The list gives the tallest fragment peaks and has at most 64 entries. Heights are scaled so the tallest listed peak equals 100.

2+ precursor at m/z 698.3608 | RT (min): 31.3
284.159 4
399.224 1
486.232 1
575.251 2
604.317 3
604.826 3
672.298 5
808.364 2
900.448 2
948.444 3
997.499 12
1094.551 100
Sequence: STLPPYQSDFLK
Confidence: tentative
Not ruled out: STLPPYQADYLK (tentative)
Different peptides fit this precursor.
Assigned peaks for the leading candidate:
- 284.159: b3-H2O
- 399.224: b4
- 486.232: PPYQ internal
- 604.317: y10^2
- 900.448: y7
- 997.499: y8
- 1094.551: y9

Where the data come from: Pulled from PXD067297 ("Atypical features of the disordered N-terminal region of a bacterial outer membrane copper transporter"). Sample species: Caulobacter vibrioides NA1000. Conditions of this sample: strain: NA1000; medium: PYE. Proteolysis was carried out with trypsin. Instrument used: timsTOF Pro.